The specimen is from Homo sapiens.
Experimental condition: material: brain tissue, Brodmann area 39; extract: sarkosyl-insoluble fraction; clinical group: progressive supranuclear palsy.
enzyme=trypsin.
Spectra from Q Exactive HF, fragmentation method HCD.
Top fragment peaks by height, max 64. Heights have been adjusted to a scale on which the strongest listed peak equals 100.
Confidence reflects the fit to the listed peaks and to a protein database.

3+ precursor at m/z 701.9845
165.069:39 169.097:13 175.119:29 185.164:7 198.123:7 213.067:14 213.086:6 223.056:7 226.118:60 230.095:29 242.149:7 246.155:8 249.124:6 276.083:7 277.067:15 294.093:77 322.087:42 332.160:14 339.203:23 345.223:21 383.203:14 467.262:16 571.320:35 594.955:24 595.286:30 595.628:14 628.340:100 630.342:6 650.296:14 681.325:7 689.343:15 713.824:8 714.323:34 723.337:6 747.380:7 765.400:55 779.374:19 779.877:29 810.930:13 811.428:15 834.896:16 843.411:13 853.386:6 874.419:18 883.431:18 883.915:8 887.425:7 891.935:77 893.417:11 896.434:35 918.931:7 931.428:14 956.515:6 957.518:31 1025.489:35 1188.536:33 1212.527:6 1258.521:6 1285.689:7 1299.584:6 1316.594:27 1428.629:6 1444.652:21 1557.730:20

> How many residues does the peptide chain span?
17 residues.

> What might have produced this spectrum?
M(ox)C(pam)PQLQQYEMHGPEGLR - 0.99

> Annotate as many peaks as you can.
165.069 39 n/a
169.097 13 n/a
175.119 29 y(1)
185.164 7 n/a
198.123 7 internal PQ-CO
213.067 14 n/a
213.086 6 n/a
223.056 7 n/a
226.118 60 internal PQ
230.095 29 n/a
242.149 7 internal QL
246.155 8 n/a
249.124 6 n/a
276.083 7 n/a
277.067 15 n/a
294.093 77 a(2)
322.087 42 b(2)
332.160 14 n/a
339.203 23 internal PQL
345.223 21 y(3)
383.203 14 y(7) 2+
467.262 16 internal PQLQ
571.320 35 y(5)
594.955 24 y(15) 3+
595.286 30 y(15) 3+ isotope
595.628 14 n/a
628.340 100 y(6)
630.342 6 n/a
650.296 14 y(11)-NH3 2+
681.325 7 n/a
689.343 15 n/a
713.824 8 y(12)-H2O 2+
714.323 34 y(12)-NH3 2+
723.337 6 n/a
747.380 7 y(7)-H2O
765.400 55 y(7)
779.374 19 y(13) 2+
779.877 29 y(13) 2+ isotope
810.930 13 n/a
811.428 15 n/a
834.896 16 y(14)-NH3 2+
843.411 13 y(14) 2+
853.386 6 n/a
874.419 18 n/a
883.431 18 y(15)-NH3 2+
883.915 8 n/a
887.425 7 n/a
891.935 77 y(15) 2+
893.417 11 n/a
896.434 35 y(8)
918.931 7 n/a
931.428 14 n/a
956.515 6 n/a
957.518 31 n/a
1025.489 35 y(9)
1188.536 33 y(10)
1212.527 6 n/a
1258.521 6 n/a
1285.689 7 n/a
1299.584 6 y(11)-NH3
1316.594 27 y(11)
1428.629 6 n/a
1444.652 21 y(12)
1557.730 20 y(13)